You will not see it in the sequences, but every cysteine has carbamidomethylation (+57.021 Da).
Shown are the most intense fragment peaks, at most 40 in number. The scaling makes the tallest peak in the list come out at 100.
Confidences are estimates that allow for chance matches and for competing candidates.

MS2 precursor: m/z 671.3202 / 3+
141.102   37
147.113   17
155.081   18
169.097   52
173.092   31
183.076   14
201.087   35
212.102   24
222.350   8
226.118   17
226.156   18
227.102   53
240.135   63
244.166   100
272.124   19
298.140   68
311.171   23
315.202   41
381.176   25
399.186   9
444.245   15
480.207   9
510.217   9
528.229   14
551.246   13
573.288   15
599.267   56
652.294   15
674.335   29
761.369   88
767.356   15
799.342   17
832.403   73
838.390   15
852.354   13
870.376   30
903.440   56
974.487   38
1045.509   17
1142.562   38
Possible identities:
1. EAAPEATEAPAAAASTEEAPK 99%
Modifications: none
Formula: C84H134N22O35
Error: +0.3 ppm
Share of listed intensity explained: 88%
Cleavages seen: 15 of 20
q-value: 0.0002
Taxon: Verticillium dahliae
Interpreted peaks: y2 = 244.17, y7 = 761.37, y8 = 832.40, int(APE) = 298.14, int(AAP) = 240.14, int(PEATEA) = 599.27, y9 = 903.44, int(PE) = 227.10, int(AP) = 169.10, y3 = 315.20, y10 = 974.49, y12 = 1142.56, int(AP-CO) = 141.10, b2 = 201.09, a2 = 173.09, b9 = 870.38, y6 = 674.34, int(APAA) = 311.17, b3 = 272.12, y2-H2O = 226.16, b8 = 799.34, y11 = 1045.51, y1 = 147.11, y5 = 573.29, b7-H2O = 652.29, y4 = 444.25, b2-H2O = 183.08, int(PEATE) = 528.23, b6-H2O = 551.25, b5-H2O = 480.21, int(PEAT) = 399.19

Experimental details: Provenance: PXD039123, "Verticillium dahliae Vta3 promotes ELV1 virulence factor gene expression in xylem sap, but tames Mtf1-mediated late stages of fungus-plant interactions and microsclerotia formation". The biological source of the sample is Verticillium dahliae JR2. The sample: strain: JR2; material: mycelium; medium: potato dextrose medium; time: 5 days growth; extract: GFP-Trap pull-down eluate. Protease for the digest: trypsin. MS/MS acquired on Q Exactive HF. Fragments with a clear isotope pattern were recalculated as singly charged ions.